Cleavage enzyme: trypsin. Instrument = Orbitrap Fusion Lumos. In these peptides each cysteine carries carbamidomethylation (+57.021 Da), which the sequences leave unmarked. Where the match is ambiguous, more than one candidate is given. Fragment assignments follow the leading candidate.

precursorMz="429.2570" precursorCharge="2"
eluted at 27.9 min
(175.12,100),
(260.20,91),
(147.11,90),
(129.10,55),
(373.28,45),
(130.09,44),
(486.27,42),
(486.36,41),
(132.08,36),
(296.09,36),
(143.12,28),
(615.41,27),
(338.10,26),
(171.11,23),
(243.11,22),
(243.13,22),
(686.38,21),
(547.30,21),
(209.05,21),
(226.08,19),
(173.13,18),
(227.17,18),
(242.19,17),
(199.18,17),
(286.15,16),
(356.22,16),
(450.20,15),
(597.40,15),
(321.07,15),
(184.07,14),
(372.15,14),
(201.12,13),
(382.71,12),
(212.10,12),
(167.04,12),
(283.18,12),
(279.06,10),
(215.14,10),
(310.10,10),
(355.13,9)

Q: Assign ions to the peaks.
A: 147.11 -> y1 +K, 260.20 -> y2 +L, 373.28 -> y3 +I, 486.36 -> y4 +I, 615.41 -> y5 +E, 243.11 -> b2 +NQ, 372.15 -> b3 +E, 129.10 -> y1-H2O, 130.09 -> y1-NH3, 242.19 -> y2-H2O, 597.40 -> y5-H2O, 226.08 -> b2-NH3, 355.13 -> b3-NH3, 356.22 -> int(EII)

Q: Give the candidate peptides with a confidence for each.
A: NQEIILK [0.99]

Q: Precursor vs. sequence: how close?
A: Calculation gives m/z 429.2582, hence an error of -2.8 ppm.

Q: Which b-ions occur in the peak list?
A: b2 and b3.

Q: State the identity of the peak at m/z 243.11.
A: The peak at m/z 243.11 belongs to b2, i.e. the first 2 residues (NQ), charge 1+.

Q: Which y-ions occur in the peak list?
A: y1, y2, y3, y4 and y5.